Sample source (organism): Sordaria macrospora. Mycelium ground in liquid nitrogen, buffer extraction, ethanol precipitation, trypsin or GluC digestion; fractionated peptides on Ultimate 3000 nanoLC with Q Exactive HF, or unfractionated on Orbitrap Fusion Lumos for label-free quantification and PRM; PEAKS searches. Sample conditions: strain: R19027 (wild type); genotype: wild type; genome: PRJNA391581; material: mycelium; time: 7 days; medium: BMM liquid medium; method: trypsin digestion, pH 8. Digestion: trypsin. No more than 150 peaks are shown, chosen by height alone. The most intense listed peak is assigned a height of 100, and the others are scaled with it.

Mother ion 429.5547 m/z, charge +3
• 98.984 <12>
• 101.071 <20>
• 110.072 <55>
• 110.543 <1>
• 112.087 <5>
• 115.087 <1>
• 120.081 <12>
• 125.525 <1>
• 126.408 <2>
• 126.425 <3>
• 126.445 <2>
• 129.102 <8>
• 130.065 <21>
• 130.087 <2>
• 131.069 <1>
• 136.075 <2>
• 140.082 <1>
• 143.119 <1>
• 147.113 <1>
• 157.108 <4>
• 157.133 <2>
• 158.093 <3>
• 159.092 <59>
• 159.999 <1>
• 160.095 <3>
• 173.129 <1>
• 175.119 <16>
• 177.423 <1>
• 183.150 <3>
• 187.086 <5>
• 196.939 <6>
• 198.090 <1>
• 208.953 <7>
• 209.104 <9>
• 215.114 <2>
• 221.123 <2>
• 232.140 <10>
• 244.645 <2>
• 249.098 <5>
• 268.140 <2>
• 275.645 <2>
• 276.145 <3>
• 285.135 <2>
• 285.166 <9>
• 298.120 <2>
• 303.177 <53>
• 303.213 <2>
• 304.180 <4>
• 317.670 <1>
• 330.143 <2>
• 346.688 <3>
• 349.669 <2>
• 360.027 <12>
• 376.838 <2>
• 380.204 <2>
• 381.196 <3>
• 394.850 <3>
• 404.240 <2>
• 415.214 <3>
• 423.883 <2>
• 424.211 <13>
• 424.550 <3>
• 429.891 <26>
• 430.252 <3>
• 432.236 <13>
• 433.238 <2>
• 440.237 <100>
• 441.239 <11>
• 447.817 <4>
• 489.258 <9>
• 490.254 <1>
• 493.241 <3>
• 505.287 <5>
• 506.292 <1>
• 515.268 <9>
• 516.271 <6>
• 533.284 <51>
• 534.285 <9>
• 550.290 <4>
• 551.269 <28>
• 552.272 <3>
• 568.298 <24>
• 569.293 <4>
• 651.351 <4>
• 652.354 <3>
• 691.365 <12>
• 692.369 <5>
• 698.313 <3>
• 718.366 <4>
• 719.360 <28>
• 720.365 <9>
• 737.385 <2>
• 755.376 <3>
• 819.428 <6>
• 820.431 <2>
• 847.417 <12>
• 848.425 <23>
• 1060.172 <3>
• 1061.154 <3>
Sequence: RQFTWQHAGR - 99%
Chemical formula: C57H83N21O14; Monoisotopic mass: 1285.6428 Da; Precursor error: -0.4 ppm; Matched intensity: 72%; Bond coverage: 8 of 9; Species: Sordaria macrospora; Residues whose order the peaks leave open: R1-Q2
Peak labels: 101.071 -> imm(Q); 110.072 -> imm(H); 112.087 -> imm(R-NH3); 120.081 -> imm(F); 157.108 -> y1-H2O; 158.093 -> y1-NH3; 159.092 -> imm(W); 160.095 -> imm(W) iso1; 175.119 -> y1; 209.104 -> internal HA; 215.114 -> y2-NH3; 232.140 -> y2; 268.140 -> b2-NH3; 285.166 -> b2; 303.177 -> y3; 304.180 -> y3 iso1; 404.240 -> a3; 415.214 -> b3-NH3; 423.883 -> p-NH3+++; 424.211 -> b6++; 432.236 -> b3; 433.238 -> b3 iso1; 440.237 -> y4; 441.239 -> y4 iso1; 493.241 -> y8-NH3++; 505.287 -> a4; 506.292 -> a4 iso1; 515.268 -> b4-H2O; 516.271 -> b4-H2O iso1; 533.284 -> b4; 534.285 -> b4 iso1; 551.269 -> y5-NH3; 552.272 -> y5-NH3 iso1; 568.298 -> y5; 691.365 -> a5; 692.369 -> a5 iso1; 719.360 -> b5; 720.365 -> b5 iso1; 819.428 -> a6; 820.431 -> a6 iso1; 847.417 -> b6